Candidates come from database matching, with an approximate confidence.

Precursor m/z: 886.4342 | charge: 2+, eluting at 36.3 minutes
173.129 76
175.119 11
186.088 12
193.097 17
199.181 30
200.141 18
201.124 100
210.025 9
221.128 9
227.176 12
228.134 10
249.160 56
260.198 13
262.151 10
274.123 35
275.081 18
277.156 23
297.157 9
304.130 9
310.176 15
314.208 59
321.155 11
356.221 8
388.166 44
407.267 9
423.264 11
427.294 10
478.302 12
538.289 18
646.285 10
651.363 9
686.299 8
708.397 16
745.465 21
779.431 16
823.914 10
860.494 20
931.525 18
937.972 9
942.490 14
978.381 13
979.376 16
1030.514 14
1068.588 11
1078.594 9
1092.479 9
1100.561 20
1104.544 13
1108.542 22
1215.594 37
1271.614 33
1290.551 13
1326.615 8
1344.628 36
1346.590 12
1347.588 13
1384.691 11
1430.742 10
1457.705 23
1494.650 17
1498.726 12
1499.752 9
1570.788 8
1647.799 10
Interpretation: IC(cam)NLYNDDLLDIYK (99%)
Modified residues: carbamidomethylation on C2
Theoretical neutral mass: 1770.8498 Da
Mass error: +2.3 ppm
Cleavages seen: 8 of 13
Neutral mass: 1770.854 Da
Stretches of unproven order: I1-C2, N6-L9, Y13-K14
Peak labels: b3 388.17, b2 274.12, y10 1271.61, y9 1108.54, y4 538.29, y2 310.18, y12 1498.73, y11 1384.69, y3 423.26, y5 651.36
Probable co-eluting peptide: TVILEDGTYATEAFLK/2 at m/z 885.96, with b2 201.12, y2 260.20, b3 314.21, y3 407.27, b4 427.29, y4 478.30, y6 708.40, y7 779.43, y8 942.49, y10 1100.56, y11 1215.59, y12 1344.63, y13 1457.71, y14 1570.79

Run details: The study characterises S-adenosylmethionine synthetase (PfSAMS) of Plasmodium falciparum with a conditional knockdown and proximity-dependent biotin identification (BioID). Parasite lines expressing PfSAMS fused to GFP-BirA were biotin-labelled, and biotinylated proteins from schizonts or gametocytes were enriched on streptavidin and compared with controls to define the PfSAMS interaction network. The protease here was trypsin. Spectra were acquired by HCD fragmentation.